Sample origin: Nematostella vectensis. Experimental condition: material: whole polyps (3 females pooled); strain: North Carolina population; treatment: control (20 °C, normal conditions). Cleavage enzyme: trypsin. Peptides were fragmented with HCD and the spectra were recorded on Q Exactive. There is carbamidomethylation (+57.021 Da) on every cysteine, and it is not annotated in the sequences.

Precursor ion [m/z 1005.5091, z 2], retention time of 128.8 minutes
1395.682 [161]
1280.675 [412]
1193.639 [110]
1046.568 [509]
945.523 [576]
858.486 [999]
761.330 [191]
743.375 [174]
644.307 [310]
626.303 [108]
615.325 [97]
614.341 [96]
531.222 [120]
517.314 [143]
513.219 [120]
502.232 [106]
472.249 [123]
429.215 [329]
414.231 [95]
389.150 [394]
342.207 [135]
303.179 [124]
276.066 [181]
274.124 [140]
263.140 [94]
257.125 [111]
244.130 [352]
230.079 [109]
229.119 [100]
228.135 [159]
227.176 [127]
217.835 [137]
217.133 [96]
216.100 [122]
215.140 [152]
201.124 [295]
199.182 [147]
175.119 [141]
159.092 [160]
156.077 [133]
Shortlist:
#1 LLDCLDSFTSPPFTIQR (99%)
Monoisotopic mass: 2008.9928 Da; Mass error: +5.4 ppm; Explained intensity: 66%; Bond coverage: 12 of 16; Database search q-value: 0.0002; From protein: Serine/threonine-protein phosphatase 4 regulatory subunit 2 (NEMVEDRAFT_v1g198399, A7RKE9); Position in protein: 74-90; Organism: Nematostella vectensis
Matched peaks: y1 at 175.119; a2 at 199.182; int. LD-CO at 201.124; int. TI at 215.140; b2 at 227.176; int. LD at 229.119; int. CL at 274.124; int. DC at 276.066; y2 at 303.179; b3 at 342.207; int. LDC at 389.150; int. SPPF at 429.215; b4 at 502.232; y4 at 517.314; b5 at 615.325; y7 at 858.486; y8 at 945.523; y9 at 1046.568; y10 at 1193.639; y11 at 1280.675; y12 at 1395.682